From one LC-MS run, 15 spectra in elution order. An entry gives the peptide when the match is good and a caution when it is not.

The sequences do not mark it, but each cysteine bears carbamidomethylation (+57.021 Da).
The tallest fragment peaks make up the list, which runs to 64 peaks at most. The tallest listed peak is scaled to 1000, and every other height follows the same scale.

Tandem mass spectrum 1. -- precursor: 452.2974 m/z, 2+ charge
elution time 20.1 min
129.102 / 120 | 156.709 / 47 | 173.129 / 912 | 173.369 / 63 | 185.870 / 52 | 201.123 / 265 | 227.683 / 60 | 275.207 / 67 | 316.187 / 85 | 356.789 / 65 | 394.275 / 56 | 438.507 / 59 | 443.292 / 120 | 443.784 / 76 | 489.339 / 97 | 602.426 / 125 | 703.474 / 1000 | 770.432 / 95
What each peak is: 275.21 y2 +KK | 489.34 y4 +TL | 602.43 y5 +I | 703.47 y6 +T | 201.12 b2 +TV | 129.10 y1-H2O | 173.13 a2 | 443.29 p-H2O^2 | 443.78 p-NH3^2 | 316.19 internal TIT
Matches:
1. TVTITLKK, 0.99
Mods: none
Monoisotopic mass: 902.5801 Da
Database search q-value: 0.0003
From protein: Periplasmic oligopeptide-binding protein (oppA, A0A0D8FXN5)
Residues: 126-133
Organism: Ferrimicrobium acidiphilum

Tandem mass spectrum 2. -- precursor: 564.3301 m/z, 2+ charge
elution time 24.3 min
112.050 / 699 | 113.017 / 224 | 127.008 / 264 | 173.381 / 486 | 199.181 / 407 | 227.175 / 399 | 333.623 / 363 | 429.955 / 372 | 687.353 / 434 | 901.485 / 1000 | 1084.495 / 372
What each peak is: 687.35 y6 | 901.49 y8 +TL | 227.18 b2 +LI | 199.18 a2
Matches:
1. LITLAQQANR, 0.60

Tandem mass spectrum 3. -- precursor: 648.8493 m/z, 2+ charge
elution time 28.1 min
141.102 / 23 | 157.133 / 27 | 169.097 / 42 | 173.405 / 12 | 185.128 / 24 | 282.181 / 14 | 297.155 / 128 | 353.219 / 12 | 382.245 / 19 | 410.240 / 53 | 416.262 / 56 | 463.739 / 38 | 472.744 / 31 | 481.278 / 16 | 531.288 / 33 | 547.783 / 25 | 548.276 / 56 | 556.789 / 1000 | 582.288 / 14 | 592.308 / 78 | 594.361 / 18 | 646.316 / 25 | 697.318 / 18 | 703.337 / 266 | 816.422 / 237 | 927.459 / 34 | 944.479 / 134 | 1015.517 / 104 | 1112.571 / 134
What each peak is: 416.26 y4 | 531.29 y5 +D | 646.32 y6 +D | 703.34 y7 +G | 816.42 y8 +L | 944.48 y9 +Q | 472.74 y9^2 | 1015.52 y10 +A | 1112.57 y11 +P | 556.79 y11^2 | 592.31 y12^2 +A | 185.13 b2 +LA | 282.18 b3 +P | 353.22 b4 +A | 481.28 b5 +Q | 594.36 b6 +L | 927.46 y9-NH3 | 463.74 y9-H2O^2 | 547.78 y11-H2O^2 | 548.28 y11-NH3^2 | 157.13 a2 | 141.10 internal AP-CO | 169.10 internal AP | 297.16 internal PAQ | 410.24 internal PAQL | 582.29 internal PAQLGD
Matches:
1. LAPAQLGDDAGLR, 0.99
Mods: none
Monoisotopic mass: 1295.6834 Da
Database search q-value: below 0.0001
From protein: Glucokinase (glkA, A0A0D8FYT2)
Residues: 264-276
Organism: Ferrimicrobium acidiphilum

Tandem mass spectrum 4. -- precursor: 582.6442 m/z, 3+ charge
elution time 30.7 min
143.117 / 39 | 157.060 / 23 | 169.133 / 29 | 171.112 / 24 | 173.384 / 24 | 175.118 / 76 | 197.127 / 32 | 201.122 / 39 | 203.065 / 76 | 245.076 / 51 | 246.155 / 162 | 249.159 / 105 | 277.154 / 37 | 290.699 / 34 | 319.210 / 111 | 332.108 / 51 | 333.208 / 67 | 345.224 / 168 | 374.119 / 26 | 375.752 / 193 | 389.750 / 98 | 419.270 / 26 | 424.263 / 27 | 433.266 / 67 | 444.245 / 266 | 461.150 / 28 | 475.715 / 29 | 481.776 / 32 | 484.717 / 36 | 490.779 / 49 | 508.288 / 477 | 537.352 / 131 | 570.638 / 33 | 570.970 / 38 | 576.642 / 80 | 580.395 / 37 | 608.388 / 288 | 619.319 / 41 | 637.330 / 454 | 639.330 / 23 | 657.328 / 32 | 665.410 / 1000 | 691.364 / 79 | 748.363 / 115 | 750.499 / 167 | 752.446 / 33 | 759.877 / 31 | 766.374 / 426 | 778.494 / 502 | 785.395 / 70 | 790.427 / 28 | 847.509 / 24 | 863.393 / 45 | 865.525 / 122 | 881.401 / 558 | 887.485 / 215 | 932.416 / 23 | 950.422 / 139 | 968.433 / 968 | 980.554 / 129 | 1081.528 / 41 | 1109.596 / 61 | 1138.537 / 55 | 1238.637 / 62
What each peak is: 175.12 y1 +R | 246.16 y2 +A | 345.22 y3 +V | 508.29 y4 +Y | 637.33 y5 +E | 766.37 y6 +E | 881.40 y7 +D | 968.43 y8 +S | 484.72 y8^2 | 1138.54 y10 +GL | 424.26 b4 | 537.35 b5 +L | 608.39 b6 +A | 665.41 b7 +G | 333.21 b7^2 | 778.49 b8 +L | 389.75 b8^2 | 865.53 b9 +S | 433.27 b9^2 | 980.55 b10 +D | 490.78 b10^2 | 1109.60 b11 +E | 1238.64 b12 +E | 619.32 y5-H2O | 748.36 y6-H2O | 863.39 y7-H2O | 950.42 y8-H2O | 475.72 y8-H2O^2 | 847.51 b9-H2O | 481.78 b10-H2O^2 | 580.40 a6 | 750.50 a8 | 576.64 p-H2O^3 | 143.12 internal GL-CO | 171.11 internal GL | 201.12 internal LS | 203.07 internal SD | 245.08 internal DE | 332.11 internal SDE | 374.12 internal DEE | 461.15 internal SDEE
Matches:
1. LRGPLAGLSDEEYVAR, 0.99
Mods: none
Monoisotopic mass: 1744.9108 Da
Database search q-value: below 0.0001
From protein: alanine--glyoxylate transaminase (davT2, A0A0D8FY66)
Residues: 171-186
Organism: Ferrimicrobium acidiphilum

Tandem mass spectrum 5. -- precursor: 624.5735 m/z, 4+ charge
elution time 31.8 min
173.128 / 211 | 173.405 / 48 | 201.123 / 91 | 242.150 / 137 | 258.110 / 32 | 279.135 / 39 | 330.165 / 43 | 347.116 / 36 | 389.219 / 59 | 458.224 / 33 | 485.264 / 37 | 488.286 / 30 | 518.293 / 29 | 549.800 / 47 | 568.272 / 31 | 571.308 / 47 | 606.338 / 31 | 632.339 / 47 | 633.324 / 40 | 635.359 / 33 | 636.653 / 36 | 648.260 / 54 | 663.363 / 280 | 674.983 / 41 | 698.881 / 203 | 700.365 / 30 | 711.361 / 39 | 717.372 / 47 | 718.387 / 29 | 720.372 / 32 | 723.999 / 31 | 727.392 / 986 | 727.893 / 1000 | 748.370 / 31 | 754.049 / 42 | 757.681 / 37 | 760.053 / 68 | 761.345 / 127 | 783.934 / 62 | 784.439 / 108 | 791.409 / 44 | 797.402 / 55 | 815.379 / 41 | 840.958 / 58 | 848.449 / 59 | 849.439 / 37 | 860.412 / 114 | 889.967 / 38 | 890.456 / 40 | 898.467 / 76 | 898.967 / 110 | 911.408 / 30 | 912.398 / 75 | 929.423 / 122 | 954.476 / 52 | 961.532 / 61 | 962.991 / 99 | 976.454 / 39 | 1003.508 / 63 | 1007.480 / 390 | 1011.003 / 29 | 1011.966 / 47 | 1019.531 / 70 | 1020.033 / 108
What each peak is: 518.29 y4 | 633.32 y5 +D | 848.45 y7 +SK | 961.53 y8 +L | 549.80 y9^2 +H | 606.34 y10^2 +L | 663.36 y12^2 +GG | 698.88 y13^2 +A | 727.39 y14^2 +G | 485.26 y14^3 | 783.93 y15^2 +L | 840.96 y16^2 +N | 898.47 y17^2 +D | 962.99 y18^2 +E | 1019.53 y19^2 +L | 201.12 b2 +TV | 330.17 b3 +E | 458.22 b4 +Q | 571.31 b5 +L | 815.38 b7 +ED | 929.42 b8 +N | 718.39 y14-H2O^2 | 954.48 y18-NH3^2 | 911.41 b8-H2O | 912.40 b8-NH3 | 173.13 a2 | 242.15 internal QL | 258.11 internal EQ | 727.89 y14^2 isotope | 784.44 y15^2 isotope | 898.97 y17^2 isotope | 1020.03 y19^2 isotope
Matches:
1. TVEQLEDNLGAGGLHLSKDETIR, 0.99
Mods: none
Monoisotopic mass: 2494.2663 Da
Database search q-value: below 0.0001
From protein: L-glyceraldehyde 3-phosphate reductase (gpr4, A0A0D8FRD9)
Residues: 293-315
Organism: Ferrimicrobium acidiphilum

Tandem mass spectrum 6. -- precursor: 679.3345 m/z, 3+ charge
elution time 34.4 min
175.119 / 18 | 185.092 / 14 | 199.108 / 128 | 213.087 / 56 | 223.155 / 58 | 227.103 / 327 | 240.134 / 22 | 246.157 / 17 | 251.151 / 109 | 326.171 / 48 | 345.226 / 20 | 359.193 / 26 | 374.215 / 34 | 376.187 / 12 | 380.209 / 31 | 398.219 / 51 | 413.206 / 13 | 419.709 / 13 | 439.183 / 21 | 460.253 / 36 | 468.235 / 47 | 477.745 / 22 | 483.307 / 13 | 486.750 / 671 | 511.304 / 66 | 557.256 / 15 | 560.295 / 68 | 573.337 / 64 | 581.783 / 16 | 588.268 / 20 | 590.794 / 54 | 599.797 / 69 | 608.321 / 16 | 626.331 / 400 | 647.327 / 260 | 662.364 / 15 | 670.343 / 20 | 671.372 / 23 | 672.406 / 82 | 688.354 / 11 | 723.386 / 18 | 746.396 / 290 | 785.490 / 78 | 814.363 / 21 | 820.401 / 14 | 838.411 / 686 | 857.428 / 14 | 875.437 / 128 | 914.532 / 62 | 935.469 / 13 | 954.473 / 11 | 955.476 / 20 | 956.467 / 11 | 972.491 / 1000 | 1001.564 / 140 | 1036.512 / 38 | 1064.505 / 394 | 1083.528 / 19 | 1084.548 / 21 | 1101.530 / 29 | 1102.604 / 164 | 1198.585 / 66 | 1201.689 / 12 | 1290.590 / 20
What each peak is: 175.12 y1 +R | 246.16 y2 +A | 374.22 y3 +Q | 560.30 y4 +W | 647.33 y5 +S | 746.40 y6 +V | 875.44 y7 +E | 972.49 y8 +P | 486.75 y8^2 | 1101.53 y9 +E | 1198.59 y10 +P | 599.80 y10^2 | 251.15 b2 +HI | 398.22 b3 +F | 511.30 b4 +L | 626.33 b5 +D | 723.39 b6 +P | 838.41 b7 +D | 419.71 b7^2 | 935.47 b8 +P | 468.24 b8^2 | 1064.51 b9 +E | 1290.59 b11 +PE | 857.43 y7-H2O | 954.47 y8-H2O | 477.75 y8-H2O^2 | 1083.53 y9-H2O | 590.79 y10-H2O^2 | 380.21 b3-H2O | 608.32 b5-H2O | 820.40 b7-H2O | 223.16 a2 | 483.31 a4 | 1036.51 a9 | 185.09 internal DP-CO | 199.11 internal PE-CO | 213.09 internal DP | 227.10 internal PE | 326.17 internal LDP | 376.19 internal FLD | 413.21 internal PEVS | 439.18 internal PDPE
Matches:
1. HIFLDPDPEPEVSWQAR, 0.99
Mods: none
Monoisotopic mass: 2034.9799 Da
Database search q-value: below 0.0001
From protein: NAD-specific glutamate dehydrogenase (gdhB, A0A0D8FYP6)
Residues: 985-1001
Organism: Ferrimicrobium acidiphilum

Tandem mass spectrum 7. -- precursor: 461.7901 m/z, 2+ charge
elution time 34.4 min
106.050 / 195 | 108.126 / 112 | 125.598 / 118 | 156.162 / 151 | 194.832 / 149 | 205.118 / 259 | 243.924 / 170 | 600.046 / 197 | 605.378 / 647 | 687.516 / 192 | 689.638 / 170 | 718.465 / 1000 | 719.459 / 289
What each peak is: 106.05 y1 +S | 205.12 y2 +V | 605.38 b6 | 718.47 b7 +I
Matches:
1. LAHLLGIVS, 0.90
Mods: none
Monoisotopic mass: 921.5648 Da
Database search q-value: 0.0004
From protein: Acyl-CoA dehydrogenase (acdA1, A0A0D8FY89)
Residues: 365-373
Organism: Ferrimicrobium acidiphilum

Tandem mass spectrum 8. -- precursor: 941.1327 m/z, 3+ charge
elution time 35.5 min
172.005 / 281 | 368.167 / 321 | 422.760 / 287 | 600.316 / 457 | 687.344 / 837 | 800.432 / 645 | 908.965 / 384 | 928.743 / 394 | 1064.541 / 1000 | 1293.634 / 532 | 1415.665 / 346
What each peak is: 600.32 y5 | 687.34 y6 +S | 800.43 y7 +I | 1064.54 y9 +TY | 1293.63 y12 +GTA | 1415.67 b14
Matches:
1. AVTNDEDLTQTGAVLGTATYISPEQAR, 0.60

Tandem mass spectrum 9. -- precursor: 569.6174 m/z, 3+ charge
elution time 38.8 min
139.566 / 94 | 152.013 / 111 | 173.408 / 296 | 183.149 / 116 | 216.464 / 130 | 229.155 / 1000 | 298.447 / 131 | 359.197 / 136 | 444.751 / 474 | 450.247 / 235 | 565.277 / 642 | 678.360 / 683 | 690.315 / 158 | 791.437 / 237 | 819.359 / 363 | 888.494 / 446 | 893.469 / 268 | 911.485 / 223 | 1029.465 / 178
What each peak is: 450.25 y4 | 565.28 y5 +D | 678.36 y6 +I | 791.44 y7 +L | 888.49 y8 +P | 444.75 y8^2 | 690.32 b7 | 819.36 b8 +E
Matches:
1. FADEVAGEPLIDFAGR, 0.90
Mods: none
Monoisotopic mass: 1705.8312 Da
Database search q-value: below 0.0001
From protein: NADH-quinone oxidoreductase (nqo3, A0A0D8FYQ4)
Residues: 162-177
Organism: Ferrimicrobium acidiphilum

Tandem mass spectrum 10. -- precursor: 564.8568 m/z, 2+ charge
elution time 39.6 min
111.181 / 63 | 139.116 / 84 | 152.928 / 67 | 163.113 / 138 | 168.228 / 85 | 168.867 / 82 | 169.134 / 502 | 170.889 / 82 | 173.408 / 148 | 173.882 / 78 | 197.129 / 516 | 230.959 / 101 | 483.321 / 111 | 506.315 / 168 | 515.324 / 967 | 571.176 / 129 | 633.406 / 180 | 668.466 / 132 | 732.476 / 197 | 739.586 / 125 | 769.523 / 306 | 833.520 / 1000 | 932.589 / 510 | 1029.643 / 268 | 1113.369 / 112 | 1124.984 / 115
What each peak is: 633.41 y5 | 732.48 y6 +V | 833.52 y7 +T | 932.59 y8 +V | 1029.64 y9 +P | 515.32 y9^2 | 197.13 b2 +VP | 769.52 y7-CH4SO | 506.32 y9-H2O^2 | 169.13 a2
Matches:
1. VPVTVLM(+15.99)LIK, 0.99
Mods: oxidation on M7
Monoisotopic mass: 1127.6988 Da
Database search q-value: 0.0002
From protein: Type I restriction enzyme EcoKI subunit R (FEAC_25670, A0A0D8FR45)
Residues: 1112-1121
Organism: Ferrimicrobium acidiphilum

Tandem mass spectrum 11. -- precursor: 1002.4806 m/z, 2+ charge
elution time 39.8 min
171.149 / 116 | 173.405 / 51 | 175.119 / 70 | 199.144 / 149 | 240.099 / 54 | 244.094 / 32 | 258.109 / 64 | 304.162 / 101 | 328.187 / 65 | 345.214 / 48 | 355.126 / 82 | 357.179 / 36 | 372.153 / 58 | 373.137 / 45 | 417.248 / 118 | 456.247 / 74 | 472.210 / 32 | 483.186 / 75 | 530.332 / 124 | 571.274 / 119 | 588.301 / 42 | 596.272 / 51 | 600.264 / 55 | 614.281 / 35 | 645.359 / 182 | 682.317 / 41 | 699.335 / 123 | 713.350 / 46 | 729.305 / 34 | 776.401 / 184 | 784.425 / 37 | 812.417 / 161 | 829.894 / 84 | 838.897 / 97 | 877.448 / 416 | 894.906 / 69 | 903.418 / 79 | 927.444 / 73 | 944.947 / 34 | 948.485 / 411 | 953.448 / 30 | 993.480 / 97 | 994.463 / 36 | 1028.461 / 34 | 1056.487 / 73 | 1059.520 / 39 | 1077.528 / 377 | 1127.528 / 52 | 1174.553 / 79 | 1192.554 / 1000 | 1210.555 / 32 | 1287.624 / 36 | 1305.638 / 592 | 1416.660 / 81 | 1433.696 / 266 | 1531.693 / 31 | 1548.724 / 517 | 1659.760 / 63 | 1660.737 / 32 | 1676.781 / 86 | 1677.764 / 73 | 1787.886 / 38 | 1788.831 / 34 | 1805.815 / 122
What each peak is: 175.12 y1 +R | 304.16 y2 +E | 417.25 y3 +L | 530.33 y4 +L | 645.36 y5 +D | 776.40 y6 +M | 877.45 y7 +T | 948.49 y8 +A | 1077.53 y9 +E | 1192.55 y10 +D | 1305.64 y11 +L | 1433.70 y12 +Q | 1548.72 y13 +D | 1676.78 y14 +Q | 838.90 y14^2 | 1805.82 y15 +E | 903.42 y15^2 | 199.14 b2 +VV | 328.19 b3 +E | 456.25 b4 +Q | 571.27 b5 +D | 699.34 b6 +Q | 812.42 b7 +L | 927.44 b8 +D | 1056.49 b9 +E | 1127.53 b10 +A | 1059.52 y9-H2O | 1174.55 y10-H2O | 1287.62 y11-H2O | 1416.66 y12-NH3 | 1531.69 y13-NH3 | 1659.76 y14-NH3 | 829.89 y14-H2O^2 | 894.91 y15-NH3^2 | 1210.56 b11-H2O | 171.15 a2 | 784.43 a7 | 993.48 p-H2O^2 | 240.10 internal EQ-H2O | 244.09 internal QD | 258.11 internal EQ | 355.13 internal EQD-H2O | 357.18 internal VEQ | 372.15 internal QDQ | 373.14 internal EQD
Matches:
1. VVEQDQLDEATMDLLER, 0.99
Mods: none
Monoisotopic mass: 2002.9517 Da
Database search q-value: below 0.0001
From protein: Enoyl-CoA hydratase domain-containing protein 3, mitochondrial (scpB, A0A0D8FYW5)
Residues: 180-196
Organism: Ferrimicrobium acidiphilum

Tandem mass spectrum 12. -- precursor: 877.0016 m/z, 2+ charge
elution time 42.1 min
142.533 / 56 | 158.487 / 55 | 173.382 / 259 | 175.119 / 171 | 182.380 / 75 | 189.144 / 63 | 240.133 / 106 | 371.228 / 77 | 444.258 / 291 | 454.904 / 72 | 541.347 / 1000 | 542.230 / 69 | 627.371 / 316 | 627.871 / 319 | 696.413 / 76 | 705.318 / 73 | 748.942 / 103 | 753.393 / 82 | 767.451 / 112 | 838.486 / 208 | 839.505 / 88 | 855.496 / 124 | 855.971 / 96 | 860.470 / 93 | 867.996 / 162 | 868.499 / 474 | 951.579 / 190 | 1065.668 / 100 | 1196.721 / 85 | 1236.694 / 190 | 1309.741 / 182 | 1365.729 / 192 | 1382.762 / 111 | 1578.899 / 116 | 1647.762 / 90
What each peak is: 175.12 y1 +R | 444.26 y4 +PAT | 541.35 y10^2 | 1196.72 y11 +D | 627.37 y12^2 +G | 1382.76 y13 +E | 371.23 b4 | 1309.74 b13 | 1578.90 b16 +PAT | 696.41 y6-NH3 | 767.45 y7-NH3 | 838.49 y8-NH3 | 951.58 y9-NH3 | 1236.69 y12-NH3 | 1365.73 y13-NH3 | 240.13 b3-H2O | 868.00 p-H2O^2 | 868.50 p-NH3^2 | 627.87 y12^2 isotope
Matches:
1. GSLLEGDLLAALRPATR, 0.90
Mods: none
Monoisotopic mass: 1751.9894 Da
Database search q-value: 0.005
From protein: L-lysine--8-amino-7-oxononanoate transaminase (bioK2, A0A0D8FS89)
Residues: 318-334
Organism: Ferrimicrobium acidiphilum

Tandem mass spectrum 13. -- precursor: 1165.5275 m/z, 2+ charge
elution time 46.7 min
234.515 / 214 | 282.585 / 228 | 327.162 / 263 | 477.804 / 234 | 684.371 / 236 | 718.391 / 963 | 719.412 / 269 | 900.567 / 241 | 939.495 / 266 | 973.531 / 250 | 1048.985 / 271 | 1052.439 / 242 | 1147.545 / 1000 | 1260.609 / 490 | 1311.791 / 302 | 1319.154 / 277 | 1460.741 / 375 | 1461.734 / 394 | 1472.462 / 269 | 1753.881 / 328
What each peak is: 718.39 y6 | 1147.55 y10 | 1260.61 y11 +I | 1460.74 y13 +SL | 1052.44 b9-H2O | 1461.73 y13 isotope
Matches:
1. DDM(+15.99)LSYESLINDAEPFLGER, 0.60

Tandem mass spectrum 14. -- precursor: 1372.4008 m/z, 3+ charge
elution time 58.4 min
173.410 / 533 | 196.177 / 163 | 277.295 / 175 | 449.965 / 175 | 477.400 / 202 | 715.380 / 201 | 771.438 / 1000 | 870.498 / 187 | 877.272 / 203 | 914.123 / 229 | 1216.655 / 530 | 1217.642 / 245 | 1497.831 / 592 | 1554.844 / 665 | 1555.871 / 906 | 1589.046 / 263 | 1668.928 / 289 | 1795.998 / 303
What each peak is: 771.44 y7 | 870.50 y8 +V | 1216.66 y12 | 1497.83 y15 +PAI | 1554.84 y16 +G | 1796.00 y19 +GAI
Matches:
1. TAEVLKDETLAELM(+15.99)SFDAILLGAIGPAIGSTTVPSGILER, 0.60

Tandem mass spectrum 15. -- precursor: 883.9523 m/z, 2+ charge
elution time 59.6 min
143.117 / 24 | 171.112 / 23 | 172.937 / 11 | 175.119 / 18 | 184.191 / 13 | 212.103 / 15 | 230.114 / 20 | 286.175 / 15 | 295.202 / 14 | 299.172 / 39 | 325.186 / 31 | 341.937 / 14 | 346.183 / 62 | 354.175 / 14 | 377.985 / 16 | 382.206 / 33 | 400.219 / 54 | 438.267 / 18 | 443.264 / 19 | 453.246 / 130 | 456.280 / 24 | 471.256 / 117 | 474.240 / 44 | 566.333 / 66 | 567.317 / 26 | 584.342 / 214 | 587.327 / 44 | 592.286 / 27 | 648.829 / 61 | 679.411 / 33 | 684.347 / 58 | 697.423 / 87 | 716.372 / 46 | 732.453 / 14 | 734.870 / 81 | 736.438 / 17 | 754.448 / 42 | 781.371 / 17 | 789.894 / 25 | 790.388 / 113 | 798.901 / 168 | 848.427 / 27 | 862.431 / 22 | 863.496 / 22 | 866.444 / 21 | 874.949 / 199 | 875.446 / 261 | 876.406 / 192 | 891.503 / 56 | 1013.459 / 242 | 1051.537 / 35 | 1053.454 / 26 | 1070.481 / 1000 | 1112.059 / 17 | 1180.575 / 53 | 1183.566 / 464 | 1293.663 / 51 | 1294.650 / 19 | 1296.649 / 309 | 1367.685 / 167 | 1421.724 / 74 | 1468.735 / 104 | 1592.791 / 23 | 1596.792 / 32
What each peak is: 175.12 y1 +R | 346.18 y3 +GN | 474.24 y4 +Q | 587.33 y5 +L | 716.37 y6 +E | 876.41 y7 +C | 1013.46 y8 +H | 1070.48 y9 +G | 1183.57 y10 +I | 592.29 y10^2 | 1296.65 y11 +L | 648.83 y11^2 | 1367.69 y12 +A | 684.35 y12^2 | 1468.74 y13 +T | 734.87 y13^2 | 1596.79 y14 +Q | 798.90 y14^2 | 848.43 y15^2 +V | 171.11 b2 +AV | 299.17 b3 +Q | 400.22 b4 +T | 471.26 b5 +A | 584.34 b6 +L | 697.42 b7 +I | 754.45 b8 +G | 891.50 b9 +H | 1051.54 b10 +C | 1180.58 b11 +E | 1293.66 b12 +L | 1421.72 b13 +Q | 1592.79 b15 +GN | 1053.45 y9-NH3 | 789.89 y14-H2O^2 | 790.39 y14-NH3^2 | 382.21 b4-H2O | 453.25 b5-H2O | 566.33 b6-H2O | 567.32 b6-NH3 | 679.41 b7-H2O | 736.44 b8-H2O | 143.12 a2 | 443.26 a5 | 874.95 p-H2O^2 | 875.45 p-NH3^2 | 212.10 internal QT-H2O | 230.11 internal QT | 286.18 internal TAL
Matches:
1. AVQTALIGHCELQGNR, 0.99
Mods: only the fixed ones
Monoisotopic mass: 1765.8894 Da
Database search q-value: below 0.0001
From protein: Phage tail sheath protein (FEAC_28460, A0A0D8FR14)
Residues: 269-284
Organism: Ferrimicrobium acidiphilum

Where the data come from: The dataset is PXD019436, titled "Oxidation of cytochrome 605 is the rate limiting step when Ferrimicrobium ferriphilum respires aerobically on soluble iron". The sample derives from Ferrimicrobium acidiphilum DSM 19497. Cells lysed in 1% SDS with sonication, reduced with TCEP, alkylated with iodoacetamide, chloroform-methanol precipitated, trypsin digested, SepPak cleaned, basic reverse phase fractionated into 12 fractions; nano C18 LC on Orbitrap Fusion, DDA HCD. Enzymatic digestion was performed using trypsin. Note that the data were acquired on Orbitrap Fusion with HCD fragmentation.